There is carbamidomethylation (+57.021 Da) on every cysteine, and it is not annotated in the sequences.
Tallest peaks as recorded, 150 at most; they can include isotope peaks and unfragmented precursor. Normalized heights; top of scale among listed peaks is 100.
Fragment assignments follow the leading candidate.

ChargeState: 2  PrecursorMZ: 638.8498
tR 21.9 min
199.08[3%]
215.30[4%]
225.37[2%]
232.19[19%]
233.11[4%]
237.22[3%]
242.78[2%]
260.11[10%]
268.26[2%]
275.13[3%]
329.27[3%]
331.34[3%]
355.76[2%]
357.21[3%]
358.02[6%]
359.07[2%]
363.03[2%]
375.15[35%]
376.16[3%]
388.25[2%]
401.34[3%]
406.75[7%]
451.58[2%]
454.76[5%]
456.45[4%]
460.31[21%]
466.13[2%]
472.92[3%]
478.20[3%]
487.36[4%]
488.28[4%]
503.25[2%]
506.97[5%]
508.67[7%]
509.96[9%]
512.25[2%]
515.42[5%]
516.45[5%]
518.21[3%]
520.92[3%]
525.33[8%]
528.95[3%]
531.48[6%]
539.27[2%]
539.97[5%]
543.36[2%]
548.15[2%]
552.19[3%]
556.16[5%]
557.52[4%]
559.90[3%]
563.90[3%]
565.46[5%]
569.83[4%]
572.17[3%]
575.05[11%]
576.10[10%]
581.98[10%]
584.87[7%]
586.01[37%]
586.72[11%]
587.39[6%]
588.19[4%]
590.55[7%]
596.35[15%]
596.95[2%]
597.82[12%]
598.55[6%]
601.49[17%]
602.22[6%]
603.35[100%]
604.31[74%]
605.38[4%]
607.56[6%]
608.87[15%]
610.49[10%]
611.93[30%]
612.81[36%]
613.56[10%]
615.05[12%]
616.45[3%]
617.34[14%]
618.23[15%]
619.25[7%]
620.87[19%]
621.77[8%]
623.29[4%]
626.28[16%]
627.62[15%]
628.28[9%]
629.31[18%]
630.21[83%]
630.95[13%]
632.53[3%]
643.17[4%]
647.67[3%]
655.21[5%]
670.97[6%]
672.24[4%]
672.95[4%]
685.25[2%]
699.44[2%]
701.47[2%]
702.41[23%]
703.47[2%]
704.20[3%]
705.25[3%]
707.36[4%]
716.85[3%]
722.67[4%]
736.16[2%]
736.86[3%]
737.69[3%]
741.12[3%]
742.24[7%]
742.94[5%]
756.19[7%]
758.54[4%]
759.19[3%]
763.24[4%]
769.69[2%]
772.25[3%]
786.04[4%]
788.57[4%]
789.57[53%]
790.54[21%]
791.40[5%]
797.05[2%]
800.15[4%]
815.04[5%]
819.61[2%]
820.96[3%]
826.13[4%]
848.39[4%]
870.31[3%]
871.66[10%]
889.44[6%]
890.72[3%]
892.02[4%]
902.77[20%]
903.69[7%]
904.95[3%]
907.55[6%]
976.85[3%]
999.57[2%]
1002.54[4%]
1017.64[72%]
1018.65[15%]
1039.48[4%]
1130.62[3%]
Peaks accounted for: 232.19 = a(2); 260.11 = b(2); 357.21 = b(3)-H2O; 375.15 = b(3); 376.16 = b(3) 13C; 460.31 = a(4); 488.28 = b(4); 601.49 = y(6); 630.21 = precursor-H2O++; 702.41 = y(7); 703.47 = y(7) 13C; 789.57 = y(8); 790.54 = y(8) 13C; 889.44 = b(9); 1002.54 = b(10); 1017.64 = y(10); 1018.65 = y(10) 13C; 1130.62 = b(11)
Best hit: CVDISTAAALKK
Conf.: very strong
Share of listed intensity explained: 29% | Residues the ladder does not order: C1-V2

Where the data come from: Origin (species): Eubacterium limosum. The digestion used trypsin. Instrument used: Orbitrap Fusion. MS2 resolution: low (0.5 m/z tolerance).